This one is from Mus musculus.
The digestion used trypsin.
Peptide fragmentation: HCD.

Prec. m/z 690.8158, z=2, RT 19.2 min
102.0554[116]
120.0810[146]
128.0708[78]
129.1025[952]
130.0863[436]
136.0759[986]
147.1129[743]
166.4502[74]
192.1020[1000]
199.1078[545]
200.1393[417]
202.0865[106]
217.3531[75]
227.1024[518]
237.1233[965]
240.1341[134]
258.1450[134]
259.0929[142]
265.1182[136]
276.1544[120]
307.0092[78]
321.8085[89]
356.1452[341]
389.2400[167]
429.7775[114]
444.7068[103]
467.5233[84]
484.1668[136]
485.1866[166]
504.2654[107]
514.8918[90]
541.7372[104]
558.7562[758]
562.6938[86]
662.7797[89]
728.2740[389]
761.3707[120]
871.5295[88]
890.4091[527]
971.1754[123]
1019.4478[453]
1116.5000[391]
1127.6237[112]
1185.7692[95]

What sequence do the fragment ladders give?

Precursor record: m/z 690.8158 | charge 2+ | neutral mass 1379.617 Da.

y series, C-terminal end first, starting from the mass of water plus a proton (19.018):
y1 147.1129: +128.0951 = K
y2 276.1544: +129.0415 = E
y3 389.2400: +113.0856 = L/I
y4 504.2654: +115.0254 = D
y6 761.3707: +257.1053 = a gap (could be A + W, or E + Q, in either order)
y7 890.4091: +129.0384 = E
y8 1019.4478: +129.0387 = E
y9 1116.5000: +97.0522 = P
What is left from the last y ion to MH+: 264.12 = a gap (could be T + Y, in either order)

The steps fix [264.12]PEE[257.1053]DLEK, where a mass stands for residues that they leave open. Leu and Ile weigh the same, so both are written L.

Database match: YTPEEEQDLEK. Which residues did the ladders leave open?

YT weighs 264.111, for the gap of 264.12.
EQ weighs 257.101, for the gap of 257.1053.
Whole peptide: calculated 1379.609 Da, measured 1379.617.

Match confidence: 99%
Fragment matches: 102.0554: E immonium | 129.1025: y1-H2O | 130.0863: y1-NH3 | 136.0759: Y immonium | 147.1129: y1 | 199.1078: int. TP | 227.1024: int. PE | 237.1233: a2 | 258.1450: y2-H2O | 259.0929: int. EE | 265.1182: b2 | 276.1544: y2 | 356.1452: int. PEE | 389.2400: y3 | 485.1866: int. PEEE | 504.2654: y4 | 558.7562: y9^2 | 728.2740: int. PEEEQD | 761.3707: y6 | 890.4091: y7 | 1019.4478: y8 | 1116.5000: y9